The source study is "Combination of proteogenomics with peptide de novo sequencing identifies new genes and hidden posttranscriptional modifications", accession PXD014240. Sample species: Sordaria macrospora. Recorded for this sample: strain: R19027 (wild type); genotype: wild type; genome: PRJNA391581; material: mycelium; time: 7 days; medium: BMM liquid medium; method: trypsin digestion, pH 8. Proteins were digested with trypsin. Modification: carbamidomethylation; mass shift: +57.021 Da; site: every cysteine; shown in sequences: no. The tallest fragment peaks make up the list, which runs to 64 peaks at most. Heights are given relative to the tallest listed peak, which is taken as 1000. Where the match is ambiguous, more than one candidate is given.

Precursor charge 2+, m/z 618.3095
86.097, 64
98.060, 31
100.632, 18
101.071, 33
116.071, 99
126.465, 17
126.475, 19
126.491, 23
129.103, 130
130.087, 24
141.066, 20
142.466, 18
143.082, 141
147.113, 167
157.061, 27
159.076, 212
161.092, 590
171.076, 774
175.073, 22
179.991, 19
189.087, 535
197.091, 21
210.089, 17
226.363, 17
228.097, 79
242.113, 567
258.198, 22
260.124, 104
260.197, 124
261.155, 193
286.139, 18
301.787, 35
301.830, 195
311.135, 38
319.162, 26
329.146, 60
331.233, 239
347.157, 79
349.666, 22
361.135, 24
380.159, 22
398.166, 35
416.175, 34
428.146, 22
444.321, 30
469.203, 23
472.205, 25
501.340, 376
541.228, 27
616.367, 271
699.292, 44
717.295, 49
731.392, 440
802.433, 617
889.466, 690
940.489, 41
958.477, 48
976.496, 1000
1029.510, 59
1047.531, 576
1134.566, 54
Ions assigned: y1+ +K (147.113), y2+ +L (260.197), y3+ +A (331.233), y4+ +L (444.321), y5+ +G (501.340), y6+ +D (616.367), y7+ +D (731.392), y8+ +A (802.433), y9+ +S (889.466), y10+ +S (976.496), y11+ +A (1047.531), y12+ +S (1134.566), b2+ +TS (189.087), b3+ +A (260.124), b4+ +S (347.157), y1-H2O+ (129.103), y1-NH3+ (130.087), y10-H2O+ (958.477), b2-H2O+ (171.076), b3-H2O+ (242.113), b4-H2O+ (329.146), b5-H2O+ (416.175), a2+ (161.092), a4+ (319.162), internal SA-H2O (141.066), internal SS-H2O (157.061), internal SA (159.076), internal SS (175.073), internal DGL (286.139), internal SSAD (361.135), L/I immonium (86.097)
Proposed sequence: TSASSADDGLALK - very strong
Formula: C50H86N14O22 | Calculated mass: 1234.6041 Da | Matched intensity: 85% | Backbone bonds with an ion: 12 of 12 | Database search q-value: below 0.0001 | Protein: Uncharacterized protein (SMACR_00751, A0A8S8ZXP0) | Residues: 116-128 | Order not fixed by the main ion series: none